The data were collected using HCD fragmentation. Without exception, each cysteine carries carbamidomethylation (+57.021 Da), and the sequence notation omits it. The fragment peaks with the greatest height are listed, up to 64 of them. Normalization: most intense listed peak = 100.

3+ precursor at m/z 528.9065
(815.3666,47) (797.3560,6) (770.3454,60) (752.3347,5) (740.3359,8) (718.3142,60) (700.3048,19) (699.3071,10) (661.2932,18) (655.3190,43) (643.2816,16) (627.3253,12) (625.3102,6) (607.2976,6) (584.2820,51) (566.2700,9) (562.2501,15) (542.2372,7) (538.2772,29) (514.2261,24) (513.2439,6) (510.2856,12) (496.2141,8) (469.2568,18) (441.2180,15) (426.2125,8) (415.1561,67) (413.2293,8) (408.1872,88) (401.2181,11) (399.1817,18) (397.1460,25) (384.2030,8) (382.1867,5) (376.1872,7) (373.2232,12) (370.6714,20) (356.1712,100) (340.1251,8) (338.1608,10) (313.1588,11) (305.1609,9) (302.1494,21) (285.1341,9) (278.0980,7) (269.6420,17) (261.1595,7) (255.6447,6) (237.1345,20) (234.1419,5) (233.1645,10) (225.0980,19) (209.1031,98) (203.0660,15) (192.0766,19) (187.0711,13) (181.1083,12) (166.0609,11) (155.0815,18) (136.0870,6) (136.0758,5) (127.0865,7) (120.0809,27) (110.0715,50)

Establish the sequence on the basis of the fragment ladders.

Converting the precursor at m/z 528.9065 (3+) to neutral mass gives 1583.698 Da.

Start at 19.018 (water plus a proton) and follow the y series from the C-terminus:
y 278.0980: +259.0802 = maybe C(+57.02) + V, or M + Q; order not shown
y 415.1561: +137.0581 = H
y 514.2261: +99.0700 = V
y 661.2932: +147.0671 = F
y 718.3142: +57.0210 = G
y 815.3666: +97.0524 = P
Between the last y ion and the whole peptide (MH+): 769.34 = an open gap

b series (read from the N-terminus; start 1.007, a proton):
b2 209.1031: +208.0958 = maybe A + H; order not shown
b3 356.1712: +147.0681 = F
b4 469.2568: +113.0856 = L/I
b5 584.2820: +115.0252 = D
b6 655.3190: +71.0370 = A
b7 770.3454: +115.0264 = D

Together the steps give [gap 208.0958]FLDADPGFVH[gap 259.0802], with each open stretch written as its mass. Read L as L or I.

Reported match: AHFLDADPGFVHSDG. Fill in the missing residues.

Gap 208.0958 -> AH (208.096)
Gap 259.0802 -> SDG (259.080)
The whole peptide comes to 1583.700 Da, against 1583.698 measured.

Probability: 99%
Fragment ions: b3 356.1712 | b2 209.1031 | y8++ 408.1872 | y4 415.1561 | b7 770.3454 | y7 718.3142 | b5 584.2820 | Imm-H 110.0715 | y8 815.3666 | b6 655.3190 | internal PGFVH 538.2772 | Imm-F 120.0809 | y4-H2O 397.1460 | y5 514.2261 | internal PGF 302.1494 | internal VH 237.1345 | y7-H2O 700.3048 | internal HS 225.0980 | internal PG 155.0815 | b4 469.2568 | y6 661.2932 | y8-H2O++ 399.1817 | y6-H2O 643.2816 | internal SD 203.0660 | internal DA 187.0711 | a6 627.3253 | a2 181.1083 | internal PGFV 401.2181 | internal FL-CO 233.1645 | b3-H2O 338.1608 | b5-H2O 566.2700 | internal HF 285.1341 | y5-H2O 496.2141 | internal HSD 340.1251 | internal FVH 384.2030 | y3 278.0980 | internal PG-CO 127.0865 | internal FL 261.1595 | internal FLD 376.1872 | y8-H2O 797.3560 | internal HFLD 513.2439 | internal PGFVHS 625.3102 | b7-H2O 752.3347